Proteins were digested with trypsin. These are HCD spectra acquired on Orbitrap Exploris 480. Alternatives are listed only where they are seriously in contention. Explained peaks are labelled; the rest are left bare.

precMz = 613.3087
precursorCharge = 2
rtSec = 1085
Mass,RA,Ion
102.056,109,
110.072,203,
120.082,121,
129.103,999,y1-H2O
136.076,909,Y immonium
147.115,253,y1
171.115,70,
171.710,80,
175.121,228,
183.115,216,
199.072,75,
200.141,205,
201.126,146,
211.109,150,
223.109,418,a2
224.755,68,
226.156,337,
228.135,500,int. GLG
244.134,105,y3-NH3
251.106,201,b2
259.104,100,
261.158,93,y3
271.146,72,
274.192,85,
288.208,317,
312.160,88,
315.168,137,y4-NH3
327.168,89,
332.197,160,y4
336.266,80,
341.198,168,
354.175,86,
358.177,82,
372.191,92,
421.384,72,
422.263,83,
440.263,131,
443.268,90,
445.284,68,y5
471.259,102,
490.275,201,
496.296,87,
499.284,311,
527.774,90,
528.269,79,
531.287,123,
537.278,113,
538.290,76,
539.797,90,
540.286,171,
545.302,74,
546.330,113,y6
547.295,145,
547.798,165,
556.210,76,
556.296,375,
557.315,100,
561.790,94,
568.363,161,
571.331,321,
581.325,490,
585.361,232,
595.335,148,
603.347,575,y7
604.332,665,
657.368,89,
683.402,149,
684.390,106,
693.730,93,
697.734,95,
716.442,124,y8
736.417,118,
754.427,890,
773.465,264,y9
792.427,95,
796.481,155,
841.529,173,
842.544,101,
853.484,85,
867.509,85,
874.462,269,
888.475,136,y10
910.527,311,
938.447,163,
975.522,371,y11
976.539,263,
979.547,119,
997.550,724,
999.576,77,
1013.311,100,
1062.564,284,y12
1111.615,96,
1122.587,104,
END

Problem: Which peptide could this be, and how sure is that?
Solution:
* YSSDGLGTLAGGK: firm, 99%